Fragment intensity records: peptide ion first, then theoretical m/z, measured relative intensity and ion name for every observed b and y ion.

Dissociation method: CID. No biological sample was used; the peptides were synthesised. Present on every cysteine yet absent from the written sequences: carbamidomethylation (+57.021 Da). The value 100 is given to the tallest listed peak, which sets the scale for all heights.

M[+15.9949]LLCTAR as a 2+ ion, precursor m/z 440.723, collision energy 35
175.12   4 <y1>
246.16   7 <y2>
261.13   38 <b2>
310.66   6 <y5^2>
347.20   16 <y3>
374.21   45 <b3>
507.23   75 <y4>
534.24   6 <b4>
620.32   100 <y5>
635.29   1 <b5>
706.33   3 <b6>
733.40   5 <y6>

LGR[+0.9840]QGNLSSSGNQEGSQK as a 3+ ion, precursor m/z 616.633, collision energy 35
257.14   3 <b5^2>
274.64   2 <y5^2>
275.17   6 <y2>
314.16   2 <b6^2>
338.67   6 <y6^2>
362.20   19 <y3>
370.71   23 <b7^2>
395.69   18 <y7^2>
414.22   34 <b8^2>
419.22   65 <y4>
424.20   19 <y8^2>
456.26   6 <b4>
457.74   34 <b9^2>
467.71   46 <y9^2>
501.25   49 <b10^2>
511.23   74 <y10^2>
513.28   9 <b5>
529.76   44 <b11^2>
548.27   55 <y5>
554.75   47 <y11^2>
586.79   76 <b12^2>
611.29   4 <y12^2>
627.32   30 <b6>
650.82   40 <b13^2>
676.33   35 <y6>
696.82   11 <y14^2>
715.34   79 <b14^2>
740.40   51 <b7>
743.85   17 <b15^2>
760.85   10 <y15^2>
787.36   20 <b16^2>
790.37   33 <y7>
827.44   45 <b8>
839.39   4 <y16^2>
847.39   100 <y8>
851.39   54 <b17^2>
867.90   2 <y17^2>
914.47   28 <b9>
934.42   66 <y9>
1001.50   11 <b10>
1021.45   38 <y10>
1058.52   10 <b11>
1108.49   10 <y11>
1172.57   3 <b12>

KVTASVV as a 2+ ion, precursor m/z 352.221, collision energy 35
118.09   20 <y1>
217.15   3 <y2>
228.17   1 <b2>
293.68   8 <b6^2>
304.19   2 <y3>
329.22   6 <b3>
375.22   2 <y4>
400.26   2 <b4>
476.27   2 <y5>
487.29   6 <b5>
586.36   100 <b6>

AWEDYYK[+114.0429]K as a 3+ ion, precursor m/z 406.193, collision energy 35
147.11   6 <y1>
195.13   1 <y2^2>
258.12   31 <b2>
276.66   20 <y3^2>
358.19   19 <y4^2>
387.17   100 <b3>
389.25   53 <y2>
415.71   4 <y5^2>
480.23   37 <y6^2>
502.19   16 <b4>
535.73   20 <b7^2>
552.31   60 <y3>
573.27   19 <y7^2>
665.26   20 <b5>
715.38   3 <y4>
828.32   1 <b6>
830.40   1 <y5>

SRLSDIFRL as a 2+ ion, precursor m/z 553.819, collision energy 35
244.14   8 <b2>
435.27   22 <y3>
444.26   6 <b4>
488.27   42 <b8^2>
510.30   6 <y8^2>
548.36   100 <y4>
559.28   61 <b5>
663.38   6 <y5>
672.37   17 <b6>
750.41   17 <y6>
819.44   14 <b7>
863.50   22 <y7>

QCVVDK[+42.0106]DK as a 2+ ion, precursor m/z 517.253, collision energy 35
262.14   11 <y2>
289.10   7 <b2>
373.21   3 <y6^2>
388.16   4 <b3>
432.25   23 <y3>
444.20   2 <b7^2>
453.22   4 <y7^2>
487.23   4 <b4>
547.27   100 <y4>
602.26   6 <b5>
646.34   59 <y5>
745.41   28 <y6>
772.37   1 <b6>
887.39   5 <b7>
905.44   3 <y7>